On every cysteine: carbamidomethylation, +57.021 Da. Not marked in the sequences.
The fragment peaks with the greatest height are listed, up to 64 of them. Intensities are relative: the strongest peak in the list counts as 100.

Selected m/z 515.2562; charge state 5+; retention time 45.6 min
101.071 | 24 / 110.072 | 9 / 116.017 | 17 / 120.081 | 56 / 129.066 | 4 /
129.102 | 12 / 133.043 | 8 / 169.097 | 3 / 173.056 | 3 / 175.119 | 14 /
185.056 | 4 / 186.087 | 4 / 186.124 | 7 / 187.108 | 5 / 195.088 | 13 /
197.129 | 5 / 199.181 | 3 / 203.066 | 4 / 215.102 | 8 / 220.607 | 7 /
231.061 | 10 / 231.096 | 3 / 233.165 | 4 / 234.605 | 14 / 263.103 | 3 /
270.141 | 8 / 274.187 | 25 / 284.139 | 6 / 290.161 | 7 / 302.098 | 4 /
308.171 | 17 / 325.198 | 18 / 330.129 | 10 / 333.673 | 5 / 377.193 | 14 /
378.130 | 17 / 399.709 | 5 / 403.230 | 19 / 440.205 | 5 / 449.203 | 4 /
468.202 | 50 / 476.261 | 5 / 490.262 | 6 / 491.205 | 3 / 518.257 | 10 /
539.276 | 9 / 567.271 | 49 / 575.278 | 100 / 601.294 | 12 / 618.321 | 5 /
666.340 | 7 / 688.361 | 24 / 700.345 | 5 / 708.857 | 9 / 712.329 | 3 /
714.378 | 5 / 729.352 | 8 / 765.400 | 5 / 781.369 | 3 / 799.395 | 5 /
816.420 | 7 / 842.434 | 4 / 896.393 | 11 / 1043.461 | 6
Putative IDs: {"HGICVVDDFLGKETGQQIGDEVR": 0.99}
Modified residues: only the fixed ones
Calculated monoisotopic mass: 2571.2388 Da
Error: +2.3 ppm
Explained intensity: 80%
Cleavages seen: 16 of 22
From protein: Egl nine homolog 1 (EGLN1, Q9GZT9)
Organism: Homo sapiens
Matched peaks:
- imm Q, 101.07
- imm H, 110.07
- imm F, 120.08
- imm C(cam), 133.04
- int(GD), 173.06
- y1, 175.12
- int(GQ), 186.09
- int(GK), 186.12
- int(VD-CO), 187.11
- b2, 195.09
- int(DD-CO), 203.07
- int(VD), 215.10
- int(DD), 231.06
- int(ET), 231.10
- b4 2+, 234.61
- int(DF), 263.10
- y2, 274.19
- b5 2+, 284.14
- b3-H2O, 290.16
- int(GDE), 302.10
- b3, 308.17
- int(VDD), 330.13
- b6 2+, 333.67
- int(DDF), 378.13
- y7-H2O 2+, 399.71
- y3, 403.23
- a4, 440.21
- b4, 468.20
- y4, 518.26
- a5, 539.28
- b5, 567.27
- y5, 575.28
- b6, 666.34
- y6, 688.36
- y13-NH3 2+, 700.35
- y13 2+, 708.86
- y14 2+, 765.40
- b7, 781.37
- y7-NH3, 799.40
- y7, 816.42
- b8, 896.39
- b9, 1043.46

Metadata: The sample derives from Homo sapiens. Experimental condition: strain: HEK293T; medium: DMEM with 10% fetal calf serum and 2 mM glutamine; method: Q Exactive, HCD, label-free. Peptides were generated by digestion with trypsin. For these spectra the fragmentation method was HCD.